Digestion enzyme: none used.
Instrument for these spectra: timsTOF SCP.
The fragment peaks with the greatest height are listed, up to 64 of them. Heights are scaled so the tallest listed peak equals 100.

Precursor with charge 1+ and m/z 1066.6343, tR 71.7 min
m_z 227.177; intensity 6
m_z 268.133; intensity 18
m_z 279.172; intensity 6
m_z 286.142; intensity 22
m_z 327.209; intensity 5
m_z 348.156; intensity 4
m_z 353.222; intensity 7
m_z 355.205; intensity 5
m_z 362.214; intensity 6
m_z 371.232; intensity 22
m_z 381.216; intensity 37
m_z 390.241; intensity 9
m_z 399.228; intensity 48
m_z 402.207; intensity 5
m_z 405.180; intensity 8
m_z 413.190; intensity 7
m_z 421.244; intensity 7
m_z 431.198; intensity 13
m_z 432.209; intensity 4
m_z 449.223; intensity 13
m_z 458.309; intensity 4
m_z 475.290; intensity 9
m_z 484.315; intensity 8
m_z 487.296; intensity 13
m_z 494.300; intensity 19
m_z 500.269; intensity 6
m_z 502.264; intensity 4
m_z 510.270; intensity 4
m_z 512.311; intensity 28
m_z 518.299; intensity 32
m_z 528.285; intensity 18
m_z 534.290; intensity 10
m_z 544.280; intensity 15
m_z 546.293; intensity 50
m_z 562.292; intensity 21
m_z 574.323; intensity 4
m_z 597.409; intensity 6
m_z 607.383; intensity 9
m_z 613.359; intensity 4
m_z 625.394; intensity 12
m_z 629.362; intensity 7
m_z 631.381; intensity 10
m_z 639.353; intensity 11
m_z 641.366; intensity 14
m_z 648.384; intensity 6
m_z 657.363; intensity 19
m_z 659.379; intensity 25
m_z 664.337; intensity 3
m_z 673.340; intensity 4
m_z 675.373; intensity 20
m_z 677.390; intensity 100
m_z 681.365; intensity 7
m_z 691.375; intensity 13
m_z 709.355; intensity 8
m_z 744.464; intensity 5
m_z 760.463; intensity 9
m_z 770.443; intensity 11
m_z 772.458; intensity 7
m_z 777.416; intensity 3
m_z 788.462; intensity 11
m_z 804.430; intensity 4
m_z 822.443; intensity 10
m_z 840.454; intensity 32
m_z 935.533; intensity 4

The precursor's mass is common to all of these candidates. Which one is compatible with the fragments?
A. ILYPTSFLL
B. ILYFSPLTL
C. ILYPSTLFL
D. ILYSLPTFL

Option: C; peptide: ILYPSTLFL. b and y ion matches: 8 for A, 5 for B, 10 for C and 7 for D.

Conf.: very strong
Assigned peaks:
677.390,y6
546.293,int PSTLF
399.228,int PSTL
840.454,y7
659.379,y6-H2O
286.142,int PST
675.373,b6
657.363,b6-H2O
268.133,int PST-H2O
487.296,b4
788.462,b7
770.443,b7-H2O
822.443,y7-H2O
760.463,a7
475.290,y4-H2O
390.241,b3
279.172,y2
227.177,b2
362.214,int TLF
348.156,int YPS
935.533,b8
574.323,b5